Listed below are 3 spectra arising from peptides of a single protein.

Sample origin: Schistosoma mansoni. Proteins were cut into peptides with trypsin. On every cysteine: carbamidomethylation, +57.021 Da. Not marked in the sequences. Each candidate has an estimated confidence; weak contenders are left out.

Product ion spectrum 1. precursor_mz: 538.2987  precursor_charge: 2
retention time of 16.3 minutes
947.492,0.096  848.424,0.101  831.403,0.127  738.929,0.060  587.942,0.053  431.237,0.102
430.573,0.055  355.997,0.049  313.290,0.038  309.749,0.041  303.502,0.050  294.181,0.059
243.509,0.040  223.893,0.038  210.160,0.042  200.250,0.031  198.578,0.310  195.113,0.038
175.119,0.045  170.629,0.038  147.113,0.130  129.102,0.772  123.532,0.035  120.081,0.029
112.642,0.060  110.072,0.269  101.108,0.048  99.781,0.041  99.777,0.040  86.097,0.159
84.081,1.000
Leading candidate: KVQTSTHFK [99%]
Identified fragments:
imm. K-17	84.081
a1	101.108
imm. H	110.072
imm. F	120.081
y1-18	129.102
y1	147.113
b2-18	210.160
y2	294.181
y3	431.237
y7-17	831.403
y7	848.424
y8	947.492

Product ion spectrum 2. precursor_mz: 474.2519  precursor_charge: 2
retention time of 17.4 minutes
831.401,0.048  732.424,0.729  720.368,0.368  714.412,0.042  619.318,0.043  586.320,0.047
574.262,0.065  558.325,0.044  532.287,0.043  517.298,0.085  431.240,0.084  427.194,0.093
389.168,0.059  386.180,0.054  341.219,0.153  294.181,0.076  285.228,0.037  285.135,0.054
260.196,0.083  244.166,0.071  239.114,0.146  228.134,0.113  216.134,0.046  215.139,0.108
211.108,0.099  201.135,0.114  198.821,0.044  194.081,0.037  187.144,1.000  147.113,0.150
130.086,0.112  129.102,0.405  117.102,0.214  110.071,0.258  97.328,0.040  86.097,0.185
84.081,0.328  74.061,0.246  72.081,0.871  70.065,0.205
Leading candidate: VQTSTHFK [99%]
Identified fragments:
imm. V	72.081
imm. T	74.061
imm. K-17	84.081
imm. H	110.071
y1-18	129.102
y1-17	130.086
y1	147.113
b2-17	211.108
b2	228.134
y2	294.181
int THF	386.180
int TSTH	427.194
y3	431.240
y4	532.287
y5	619.318
y6	720.368
y7-17	831.401

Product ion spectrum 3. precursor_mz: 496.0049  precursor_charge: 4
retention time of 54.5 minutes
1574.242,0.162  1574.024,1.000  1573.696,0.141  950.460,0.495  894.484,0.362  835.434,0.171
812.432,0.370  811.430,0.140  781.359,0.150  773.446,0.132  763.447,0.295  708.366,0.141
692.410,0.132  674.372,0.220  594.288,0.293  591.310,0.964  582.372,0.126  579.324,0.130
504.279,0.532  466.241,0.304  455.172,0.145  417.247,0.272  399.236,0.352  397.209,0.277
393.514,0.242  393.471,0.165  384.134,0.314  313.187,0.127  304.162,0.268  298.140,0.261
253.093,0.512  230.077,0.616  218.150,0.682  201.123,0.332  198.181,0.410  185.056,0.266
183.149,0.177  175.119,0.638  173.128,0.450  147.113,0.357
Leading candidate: LREPPVAMHDMLSSLER [99%]
Identified fragments:
y1	175.119
y2	304.162
int MHD	384.134
b3	399.236
y3	417.247
int AMHD	455.172
y4	504.279
y5	591.310
b6	692.410
b7	763.447
y7	835.434
b8	894.484
y8	950.460

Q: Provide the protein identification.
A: vesicle-fusing ATPase (G4VPD0).

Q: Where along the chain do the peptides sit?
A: KVQTSTHFK (343-351), VQTSTHFK (344-351), LREPPVAMHDMLSSLER (392-408).

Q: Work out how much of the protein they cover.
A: Coverage: 26 of 433 residues, 6%.